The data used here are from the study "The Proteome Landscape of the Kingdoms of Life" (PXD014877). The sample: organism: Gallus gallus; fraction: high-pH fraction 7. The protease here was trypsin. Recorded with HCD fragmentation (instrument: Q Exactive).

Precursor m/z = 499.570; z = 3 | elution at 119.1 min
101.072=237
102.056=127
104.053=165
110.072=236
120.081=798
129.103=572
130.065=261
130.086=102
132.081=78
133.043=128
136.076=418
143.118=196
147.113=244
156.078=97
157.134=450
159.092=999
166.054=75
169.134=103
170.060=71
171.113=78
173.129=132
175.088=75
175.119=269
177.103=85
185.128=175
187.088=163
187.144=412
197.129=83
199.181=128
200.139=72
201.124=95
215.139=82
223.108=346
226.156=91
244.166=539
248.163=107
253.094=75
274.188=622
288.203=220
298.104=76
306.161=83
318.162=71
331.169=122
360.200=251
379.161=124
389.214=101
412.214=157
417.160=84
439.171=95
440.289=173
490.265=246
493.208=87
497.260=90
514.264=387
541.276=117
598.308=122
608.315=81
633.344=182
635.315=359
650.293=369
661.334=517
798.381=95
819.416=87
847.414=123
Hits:
* DRLEFWC(+57.02)TDVR, probability 0.99
Modified residues: carbamidomethylation on C7; Bonds covered: 7 of 10; From protein: 26S proteasome non-ATPase regulatory subunit 13 (PSMD13, P84169); Taxon: Gallus gallus; Precursor neutral mass: 1495.688 Da
Ion assignments: 102.056 is immonium E, 120.081 is immonium F, 133.043 is immonium C(cam), 159.092 is immonium W, 175.119 is y1, 274.188 is y2, 331.169 is b5^2+, 389.214 is y3, 490.265 is y4, 514.264 is b4, 650.293 is y5, 661.334 is b5, 819.416 is a6, 847.414 is b6